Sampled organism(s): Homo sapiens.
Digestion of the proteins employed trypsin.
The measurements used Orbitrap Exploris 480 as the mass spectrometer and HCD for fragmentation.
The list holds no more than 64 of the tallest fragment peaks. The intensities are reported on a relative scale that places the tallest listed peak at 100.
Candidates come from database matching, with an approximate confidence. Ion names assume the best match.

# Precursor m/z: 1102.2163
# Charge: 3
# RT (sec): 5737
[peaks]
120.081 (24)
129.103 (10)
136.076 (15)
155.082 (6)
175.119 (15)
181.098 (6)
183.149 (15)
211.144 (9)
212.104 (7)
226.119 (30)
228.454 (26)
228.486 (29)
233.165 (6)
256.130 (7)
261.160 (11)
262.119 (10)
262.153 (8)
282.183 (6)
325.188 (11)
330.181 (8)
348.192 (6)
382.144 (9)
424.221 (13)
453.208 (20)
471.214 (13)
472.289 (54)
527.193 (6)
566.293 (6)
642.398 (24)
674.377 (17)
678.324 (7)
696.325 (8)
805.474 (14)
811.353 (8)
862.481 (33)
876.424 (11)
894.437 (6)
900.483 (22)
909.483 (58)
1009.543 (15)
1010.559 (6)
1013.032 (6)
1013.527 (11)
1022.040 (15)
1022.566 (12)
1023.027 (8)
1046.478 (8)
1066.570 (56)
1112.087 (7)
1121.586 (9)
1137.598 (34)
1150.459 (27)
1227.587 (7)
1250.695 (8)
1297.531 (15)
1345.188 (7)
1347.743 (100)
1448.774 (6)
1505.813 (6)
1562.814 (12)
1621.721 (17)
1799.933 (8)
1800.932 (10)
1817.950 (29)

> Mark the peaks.
imm(F) (120.081), imm(Y) (136.076), internal PG (155.082), y1+ (175.119), internal PL-CO (183.149), internal PL (211.144), internal PQ (226.119), a2+ (233.165), internal PGT (256.130), b2+ (261.160), internal GFG (262.119), y2+ (262.153), internal PLA (282.183), b3-H2O+ (330.181), b3+ (348.192), internal SYM (382.144), internal PTPQ (424.221), y4+ (472.289), y6+ (642.398), y13++ (674.377), y8+ (862.481), y19-H2O++ (900.483), y19++ (909.483), y9+ (1009.543), y21-H2O++ (1013.032), y21-NH3++ (1013.527), y21++ (1022.040), b9-H2O+ (1046.478), y10+ (1066.570), y23-H2O++ (1112.087), y11+ (1137.598), y12+ (1250.695), y13+ (1347.743), y15+ (1505.813), y19-H2O+ (1799.933), y19-NH3+ (1800.932), y19+ (1817.950)

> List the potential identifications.
LFSYMYSTAPTPQPGTGGTPLAGFGYGLPISR (0.99)

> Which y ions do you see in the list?
y1, y2, y4, y6, y8, y9, y10, y11, y12, y13, y15, y19 and y21.